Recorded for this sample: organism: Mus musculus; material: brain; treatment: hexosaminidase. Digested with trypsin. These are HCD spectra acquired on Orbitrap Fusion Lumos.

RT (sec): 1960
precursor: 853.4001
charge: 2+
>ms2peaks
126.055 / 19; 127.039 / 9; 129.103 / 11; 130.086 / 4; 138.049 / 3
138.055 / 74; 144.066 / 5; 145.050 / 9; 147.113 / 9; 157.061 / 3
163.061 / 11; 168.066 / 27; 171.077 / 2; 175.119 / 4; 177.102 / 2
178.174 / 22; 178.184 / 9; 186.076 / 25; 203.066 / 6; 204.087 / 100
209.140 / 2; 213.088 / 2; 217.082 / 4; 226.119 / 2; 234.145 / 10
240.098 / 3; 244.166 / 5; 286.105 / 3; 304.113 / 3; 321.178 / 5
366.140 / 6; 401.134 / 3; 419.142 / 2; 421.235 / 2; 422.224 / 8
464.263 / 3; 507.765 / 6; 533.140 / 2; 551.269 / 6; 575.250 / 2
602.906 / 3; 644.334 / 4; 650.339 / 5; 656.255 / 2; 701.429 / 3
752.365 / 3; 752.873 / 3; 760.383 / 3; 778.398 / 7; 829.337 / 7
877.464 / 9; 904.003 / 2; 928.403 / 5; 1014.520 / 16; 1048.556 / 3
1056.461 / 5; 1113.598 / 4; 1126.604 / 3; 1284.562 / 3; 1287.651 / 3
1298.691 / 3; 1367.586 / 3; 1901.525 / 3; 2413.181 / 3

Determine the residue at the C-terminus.
Lysine, i.e. K.

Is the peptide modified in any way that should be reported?
No modification to report.

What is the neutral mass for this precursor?
The expression (m/z − 1.00728) × 2 evaluates to 1704.786 Da.

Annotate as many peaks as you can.
- 147.11: y1
- 234.15: y2
- 321.18: y3
- 422.22: y4
- 551.27: y5
- 650.34: y6
- 778.40: y7
- 877.46: y8
- 1014.52: y9
- 507.77: y9++
- 1113.60: y10
- 1287.65: y12
- 644.33: y12++
- 752.37: y14++
- 203.07: b2
- 304.11: b3
- 419.14: b4
- 829.34: b8
- 928.40: b9
- 1056.46: b10
- 1284.56: b12
- 129.10: y1-H2O
- 130.09: y1-NH3
- 760.38: y7-H2O
- 286.11: b3-H2O
- 401.13: b4-H2O
- 1367.59: b13-H2O
- 464.26: internal-VHVQ
- 752.87: y14++ M+1

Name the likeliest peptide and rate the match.
SDTDSSVHVQVETSSK (almost certain, 99%)